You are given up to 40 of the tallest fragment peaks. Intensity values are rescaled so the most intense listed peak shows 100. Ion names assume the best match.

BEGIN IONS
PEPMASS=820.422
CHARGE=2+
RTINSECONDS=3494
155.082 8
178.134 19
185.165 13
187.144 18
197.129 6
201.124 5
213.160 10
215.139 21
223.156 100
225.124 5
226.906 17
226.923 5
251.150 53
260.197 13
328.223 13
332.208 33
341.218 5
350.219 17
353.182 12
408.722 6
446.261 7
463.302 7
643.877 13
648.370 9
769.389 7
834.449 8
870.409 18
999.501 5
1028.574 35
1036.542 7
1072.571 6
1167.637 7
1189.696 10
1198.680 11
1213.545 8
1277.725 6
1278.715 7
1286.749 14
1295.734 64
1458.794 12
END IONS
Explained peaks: 870.409 y(7)+; 1213.545 y(10)+; 215.139 b(2)+; 328.223 b(3)+; 197.129 b(2)-H2O+; 187.144 a(2)+
Proposed sequence: TLLVIDDPHTDWSK
Reliability: probable
Modifications: none; Calculated monoisotopic mass: 1638.8253 Da; Explained intensity: 13%; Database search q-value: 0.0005; Order taken from the database: T1-L2, I5-D7, P8-K14

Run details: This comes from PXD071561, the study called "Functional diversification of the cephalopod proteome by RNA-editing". This sample is of Doryteuthis pealeii origin. Protein cleavage by trypsin. Acquisition details: instrument Orbitrap Exploris 480, fragmentation HCD.